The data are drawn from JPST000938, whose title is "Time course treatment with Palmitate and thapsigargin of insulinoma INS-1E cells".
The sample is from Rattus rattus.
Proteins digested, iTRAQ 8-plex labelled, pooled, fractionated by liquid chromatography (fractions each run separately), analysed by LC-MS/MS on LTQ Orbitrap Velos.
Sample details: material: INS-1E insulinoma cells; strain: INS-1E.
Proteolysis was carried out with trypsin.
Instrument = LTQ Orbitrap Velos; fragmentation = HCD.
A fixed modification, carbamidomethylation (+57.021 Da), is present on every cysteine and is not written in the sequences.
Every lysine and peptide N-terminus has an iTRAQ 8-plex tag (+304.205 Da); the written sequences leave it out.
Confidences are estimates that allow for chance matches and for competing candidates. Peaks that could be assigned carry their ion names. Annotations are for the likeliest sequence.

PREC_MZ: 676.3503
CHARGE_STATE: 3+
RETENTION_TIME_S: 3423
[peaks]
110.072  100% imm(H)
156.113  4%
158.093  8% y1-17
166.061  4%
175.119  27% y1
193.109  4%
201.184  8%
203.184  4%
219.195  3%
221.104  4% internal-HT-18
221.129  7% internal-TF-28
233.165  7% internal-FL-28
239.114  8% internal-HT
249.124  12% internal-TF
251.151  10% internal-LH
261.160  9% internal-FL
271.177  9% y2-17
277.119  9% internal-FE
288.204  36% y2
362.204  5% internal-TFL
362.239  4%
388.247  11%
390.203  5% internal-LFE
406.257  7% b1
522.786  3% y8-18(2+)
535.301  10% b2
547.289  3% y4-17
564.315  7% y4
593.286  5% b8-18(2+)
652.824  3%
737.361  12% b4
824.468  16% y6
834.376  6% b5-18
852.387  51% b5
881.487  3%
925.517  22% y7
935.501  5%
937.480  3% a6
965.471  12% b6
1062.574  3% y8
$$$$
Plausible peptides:
- TESDDLHTFLFEIR	99%
Formula: C84[13C]7H139N22[15N]O29
Monoisotopic mass: 2026.0314 Da
Error: -1.2 ppm
Share of listed intensity explained: 89%
Protein match: Nucleoporin 214 (Nup214, D4ACK1)
Residues the ladder does not order: S3-D4, F9-L10, F11-E12